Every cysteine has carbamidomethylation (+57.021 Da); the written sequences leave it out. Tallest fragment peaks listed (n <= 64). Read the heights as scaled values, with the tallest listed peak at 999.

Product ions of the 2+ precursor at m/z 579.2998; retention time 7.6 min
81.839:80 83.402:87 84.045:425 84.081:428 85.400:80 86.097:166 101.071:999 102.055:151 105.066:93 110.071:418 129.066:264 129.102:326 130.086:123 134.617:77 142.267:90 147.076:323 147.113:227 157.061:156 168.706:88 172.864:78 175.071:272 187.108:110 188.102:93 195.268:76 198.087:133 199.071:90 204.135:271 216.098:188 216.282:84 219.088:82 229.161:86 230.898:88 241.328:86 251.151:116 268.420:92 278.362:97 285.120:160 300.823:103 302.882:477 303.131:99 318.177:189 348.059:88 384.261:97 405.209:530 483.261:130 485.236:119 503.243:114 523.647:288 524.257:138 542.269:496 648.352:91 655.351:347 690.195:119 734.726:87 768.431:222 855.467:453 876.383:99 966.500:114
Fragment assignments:
84.045,Imm-Q-NH3
84.081,Imm-K-NH3
86.097,Imm-L/I
101.071,Imm-Q
110.071,Imm-H
129.102,y1-H2O
130.086,y1-NH3
147.076,a2
147.113,y1
157.061,b2-H2O
175.071,b2
187.108,y2-NH3
188.102,internal SQ-CO
198.087,internal SQ-H2O
204.135,y2
216.098,internal SQ
251.151,internal LH
285.120,b3-H2O
303.131,b3
318.177,y3
405.209,y4
483.261,y9-H2O++
485.236,b5-H2O
503.243,b5
524.257,y5-H2O
542.269,y5
655.351,y6
768.431,y7
855.467,y8
966.500,y9-NH3
Likeliest peptide: SSQSLLHSNGK 0.99
Modified residues: none; Formula: C47H80N16O18; Theoretical neutral mass: 1156.5836 Da; Cleavages seen: 9 of 10; Neutral mass: 1156.585 Da; Stretches of unproven order: none

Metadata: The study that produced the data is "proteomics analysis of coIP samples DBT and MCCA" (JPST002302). Sample: Mus musculus. Experimental condition: genotype: wild type; treatment: IgG control pull-down. Digest: trypsin. Fragmentation by HCD; spectra measured on Q Exactive.